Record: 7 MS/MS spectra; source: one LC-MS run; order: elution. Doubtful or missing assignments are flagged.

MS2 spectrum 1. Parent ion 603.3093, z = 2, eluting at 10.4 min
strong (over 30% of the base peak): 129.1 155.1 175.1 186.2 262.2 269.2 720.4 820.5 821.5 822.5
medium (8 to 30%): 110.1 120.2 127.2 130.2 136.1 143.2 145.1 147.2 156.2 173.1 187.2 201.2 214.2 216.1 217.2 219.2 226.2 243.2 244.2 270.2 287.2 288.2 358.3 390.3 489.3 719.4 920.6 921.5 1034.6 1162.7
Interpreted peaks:
175.1	y1 +R
262.2	y2 +S
489.3	y4 +NL
719.4	y6 +TE
820.5	y7 +T
173.1	b2 +AT
287.2	b3 +N
155.1	b2-H2O
269.2	b3-H2O
145.1	a2
358.3	a4 or y3-NH3
Matches:
#1 ATNVTTENLSR - secure, 99%
Formula: C48H84N16O20; Backbone bonds with an ion: 7 of 10

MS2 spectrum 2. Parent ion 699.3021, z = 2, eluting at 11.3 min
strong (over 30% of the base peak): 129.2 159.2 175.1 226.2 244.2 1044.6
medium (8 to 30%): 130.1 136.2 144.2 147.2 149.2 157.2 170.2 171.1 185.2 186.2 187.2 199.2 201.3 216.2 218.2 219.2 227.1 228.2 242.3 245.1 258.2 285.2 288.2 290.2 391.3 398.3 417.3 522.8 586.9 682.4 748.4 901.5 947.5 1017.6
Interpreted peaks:
147.2	y1 +K
244.2	y2 +P
391.3	y3 +M[Oxidation]
129.2	y1-H2O
226.2	y2-H2O
290.2	a2
136.2	Imm-Y
Matches:
#1 WMSSSQYHM[Oxidation]PK - uncertain, 55%
#2 WM[Oxidation]SSSQYHMPK - outside chance, 10%
Positional isomers that this scan does not fully resolve.

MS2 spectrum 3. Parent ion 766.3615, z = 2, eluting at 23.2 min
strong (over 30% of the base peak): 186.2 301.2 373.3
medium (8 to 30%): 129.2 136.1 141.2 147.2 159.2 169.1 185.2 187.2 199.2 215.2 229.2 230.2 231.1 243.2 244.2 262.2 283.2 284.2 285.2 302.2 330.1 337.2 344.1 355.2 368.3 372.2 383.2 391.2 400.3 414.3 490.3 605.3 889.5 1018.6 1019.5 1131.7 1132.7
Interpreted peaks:
147.2	y1 +K
262.2	y2 +D
391.2	y3 +E
490.3	y4 +V
605.3	y5 +D
1019.5	y9
186.2	b2 +AN
301.2	b3 +D
400.3	b4 +V
129.2	y1-H2O
244.2	y2-H2O
373.3	y3-H2O
169.1	b2-NH3
283.2	b3-H2O
284.2	b3-NH3
383.2	b4-NH3
372.2	a4
Matches:
#1 ANDVIEGN[Deamidated]IDVEDK - outside chance, 30%
#2 ANDVIEGNIDVEDK with an M+1 precursor - outside chance, 15%
#3 AN[Deamidated]DVIEGNIDVEDK - outside chance, 5%

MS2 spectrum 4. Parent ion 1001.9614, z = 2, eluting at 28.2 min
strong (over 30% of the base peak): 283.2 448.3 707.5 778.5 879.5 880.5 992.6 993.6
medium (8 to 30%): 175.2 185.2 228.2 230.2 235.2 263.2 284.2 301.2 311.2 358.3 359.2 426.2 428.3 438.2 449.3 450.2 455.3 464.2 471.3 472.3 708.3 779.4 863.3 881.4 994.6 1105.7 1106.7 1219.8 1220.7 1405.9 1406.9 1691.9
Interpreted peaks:
175.2	y1 +R
448.3	y4 +SSV
707.5	y7 +GSD
778.5	y8 +A
879.5	y9 +T
1105.7	y11 +II
1219.8	y12 +N
1405.9	y14 +GE
1691.9	y17 +GND
311.2	b2 +FY
464.2	b4-H2O
283.2	a2
449.3	y4 isotope
708.3	y7 isotope
779.4	y8 isotope
880.5	y9 isotope
1106.7	y11 isotope
1220.7	y12 isotope
1406.9	y14 isotope
Matches:
#1 FYGNDGENIITAGSDSSVR with an M+1 precursor - secure, 99%
Formula: C84H128N24O33; Backbone bonds with an ion: 9 of 18

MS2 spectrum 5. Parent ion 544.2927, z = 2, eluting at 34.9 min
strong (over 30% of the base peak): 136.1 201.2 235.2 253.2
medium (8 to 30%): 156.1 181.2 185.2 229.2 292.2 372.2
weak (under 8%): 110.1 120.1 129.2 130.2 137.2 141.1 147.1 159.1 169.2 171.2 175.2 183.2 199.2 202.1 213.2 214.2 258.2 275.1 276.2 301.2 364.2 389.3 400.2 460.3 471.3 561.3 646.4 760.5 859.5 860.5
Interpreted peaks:
147.1	y1 +K
276.2	y2 +E
389.3	y3 +L
460.3	y4 +A
646.4	y5 +W
760.5	y6 +N
859.5	y7 +V
229.2	b2 +DI
129.2	y1-H2O
258.2	y2-H2O
372.2	y3-NH3
201.2	a2
159.1	Imm-W
Matches:
#1 DIVNWALEK - secure, 99%
Formula: C50H78N12O15; Backbone bonds with an ion: 7 of 8

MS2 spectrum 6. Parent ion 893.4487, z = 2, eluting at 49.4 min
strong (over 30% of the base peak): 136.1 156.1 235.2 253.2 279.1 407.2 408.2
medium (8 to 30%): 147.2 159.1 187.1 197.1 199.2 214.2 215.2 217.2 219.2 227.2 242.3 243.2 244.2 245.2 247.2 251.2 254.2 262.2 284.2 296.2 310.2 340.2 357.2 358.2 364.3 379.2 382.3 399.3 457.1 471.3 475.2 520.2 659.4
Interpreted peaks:
156.1	y1 +H
253.2	y2 +P
382.3	y3 +E
279.1	b2 +YD
407.2	b3 +Q
520.2	b4 +I
235.2	y2-H2O
251.2	a2
379.2	a3
Matches:
#1 YDQIIELDLSTLEPH - favoured, 75%

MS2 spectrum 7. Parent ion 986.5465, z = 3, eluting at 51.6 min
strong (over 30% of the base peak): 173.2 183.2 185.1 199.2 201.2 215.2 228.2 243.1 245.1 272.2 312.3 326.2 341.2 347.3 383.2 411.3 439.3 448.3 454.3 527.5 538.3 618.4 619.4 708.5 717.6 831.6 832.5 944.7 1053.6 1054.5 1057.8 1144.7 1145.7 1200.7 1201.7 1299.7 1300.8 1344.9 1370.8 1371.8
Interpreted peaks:
347.3	y3 +SLK
448.3	y4 +T
618.4	y6 +GL
717.6	y7 +V
831.6	y8 +N
944.7	y9 +I
1057.8	y10 +L
1144.7	y11 +S
1344.9	y13 +SL
326.2	b3 +STH
439.3	b4 +I
538.3	b5 +V
708.5	b7 +GL
1053.6	b10 +TDE
527.5	b10²⁺
1200.7	b11 +F
1299.7	b12 +V
1370.8	b13 +A
832.5	y8 isotope
1054.5	b10 isotope
1145.7	y11 isotope
1201.7	b11 isotope
Matches:
#1 STHIVGLTDEFVALESLSLINVGLTSLK with an M+1 precursor - secure, 99%
Formula: C133H222N32O43; Backbone bonds with an ion: 17 of 27

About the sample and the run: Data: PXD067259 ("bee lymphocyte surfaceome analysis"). The analysed material came from Apis mellifera. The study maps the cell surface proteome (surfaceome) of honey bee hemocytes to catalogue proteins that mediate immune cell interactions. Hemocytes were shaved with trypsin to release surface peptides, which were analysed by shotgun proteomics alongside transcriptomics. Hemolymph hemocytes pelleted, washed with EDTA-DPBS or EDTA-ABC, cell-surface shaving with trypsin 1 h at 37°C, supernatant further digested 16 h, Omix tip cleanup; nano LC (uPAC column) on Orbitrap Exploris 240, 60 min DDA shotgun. Experimental condition: material: hemocytes; extract: cell-surface tryptic shaving peptides. Digestion was done with trypsin. For these measurements the instrument was Orbitrap Exploris 240 and fragmentation was done by HCD. Low-resolution MS/MS; allow 0.5 m/z on fragment masses.